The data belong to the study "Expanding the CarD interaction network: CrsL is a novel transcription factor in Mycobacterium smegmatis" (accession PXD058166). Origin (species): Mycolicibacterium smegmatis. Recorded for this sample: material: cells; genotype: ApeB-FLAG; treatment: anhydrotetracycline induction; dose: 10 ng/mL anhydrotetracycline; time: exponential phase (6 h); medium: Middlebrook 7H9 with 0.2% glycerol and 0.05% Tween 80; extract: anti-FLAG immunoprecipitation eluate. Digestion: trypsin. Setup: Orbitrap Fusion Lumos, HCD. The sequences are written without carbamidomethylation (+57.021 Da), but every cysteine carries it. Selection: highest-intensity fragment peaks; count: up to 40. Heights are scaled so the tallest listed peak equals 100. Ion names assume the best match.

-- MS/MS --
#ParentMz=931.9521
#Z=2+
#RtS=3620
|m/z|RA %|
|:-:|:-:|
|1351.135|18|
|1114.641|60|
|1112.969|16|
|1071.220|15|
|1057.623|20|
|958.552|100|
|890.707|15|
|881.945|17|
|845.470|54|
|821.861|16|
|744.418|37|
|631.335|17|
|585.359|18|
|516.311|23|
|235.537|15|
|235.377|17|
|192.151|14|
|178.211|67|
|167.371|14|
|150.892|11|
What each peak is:
* 516.31 = y4
* 631.34 = y5
* 744.42 = y6
* 845.47 = y7
* 958.55 = y8
* 1057.62 = y9
* 1114.64 = y10
Sequences that fit: {"ADSSGDDTGVLTLDELVR": 0.90}
Modifications: none
Chemical formula: C76H127N21O33
Monoisotopic mass: 1861.8905 Da
Precursor mass error: -0.5 ppm
Share of listed intensity explained: 55%
Backbone bonds with an ion: 7 of 17
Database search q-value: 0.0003
Species: Mycolicibacterium smegmatis
Neutral mass: 1861.890 Da
Stretches of unproven order: A1-T8, E15-R18